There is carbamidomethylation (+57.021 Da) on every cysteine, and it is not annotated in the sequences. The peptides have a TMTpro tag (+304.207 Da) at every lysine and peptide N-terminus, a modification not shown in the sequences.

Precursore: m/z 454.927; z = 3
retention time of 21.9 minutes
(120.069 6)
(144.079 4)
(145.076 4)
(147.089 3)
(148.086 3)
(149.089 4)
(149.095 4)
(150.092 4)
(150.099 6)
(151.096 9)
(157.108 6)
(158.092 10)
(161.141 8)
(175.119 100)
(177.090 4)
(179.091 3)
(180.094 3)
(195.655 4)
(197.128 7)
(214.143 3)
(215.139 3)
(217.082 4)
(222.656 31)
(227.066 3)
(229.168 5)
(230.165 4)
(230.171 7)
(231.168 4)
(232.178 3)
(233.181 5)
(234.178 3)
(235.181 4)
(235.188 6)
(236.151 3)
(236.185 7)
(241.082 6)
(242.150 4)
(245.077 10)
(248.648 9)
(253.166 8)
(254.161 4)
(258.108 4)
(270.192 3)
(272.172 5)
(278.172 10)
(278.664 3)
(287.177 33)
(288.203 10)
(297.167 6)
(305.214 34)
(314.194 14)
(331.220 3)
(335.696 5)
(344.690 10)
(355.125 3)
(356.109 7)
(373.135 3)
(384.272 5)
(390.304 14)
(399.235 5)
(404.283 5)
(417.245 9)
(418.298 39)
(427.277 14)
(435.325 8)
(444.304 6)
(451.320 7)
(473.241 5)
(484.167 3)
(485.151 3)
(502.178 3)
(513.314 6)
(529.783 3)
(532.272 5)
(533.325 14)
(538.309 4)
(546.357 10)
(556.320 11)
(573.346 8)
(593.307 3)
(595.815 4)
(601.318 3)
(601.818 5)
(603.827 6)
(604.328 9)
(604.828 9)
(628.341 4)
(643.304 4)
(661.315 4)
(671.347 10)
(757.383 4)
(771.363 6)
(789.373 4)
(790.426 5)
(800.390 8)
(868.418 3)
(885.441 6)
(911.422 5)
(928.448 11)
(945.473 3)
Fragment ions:
mz,ion
157.11,y1-H2O
158.09,y1-NH3
175.12,y1
214.14,y3-NH3++
217.08,int. ED-CO
222.66,y3++
227.07,int. ED-H2O
245.08,int. ED
258.11,int. QE
270.19,int. IR
278.17,y4-H2O++
278.66,y4-NH3++
287.18,y4++
305.21,tag ion
314.19,y2-NH3
331.22,y2
344.69,y5++
355.13,int. QED-H2O
373.14,int. QED
390.30,a1
399.24,int. EIR
418.30,b1
427.28,y3-NH3
444.30,y3
473.24,y7++
502.18,int. QEDE
546.36,b2
556.32,y4-NH3
573.35,y4
671.35,y5-NH3
790.43,b4
800.39,y6-NH3
928.45,y7-NH3
945.47,y7
Proposed peptides:
* LQEDEIRR | very strong, 99%
PTMs: only the fixed ones
Chemical formula: C51[13C]7H100N16[15N]2O19
Calculated monoisotopic mass: 1361.7588 Da
Cleavages seen: 7 of 7
Protein match: UBX domain-containing protein 1 (Ubxn1, Q499N6)
Position in protein: 138-145
Order not shown by the fragments: none

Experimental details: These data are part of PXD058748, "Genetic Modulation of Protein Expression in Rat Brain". The analysed material came from Rattus norvegicus. Sample conditions: material: whole brain. The protease here was trypsin. Run on Orbitrap Fusion, fragmented with HCD.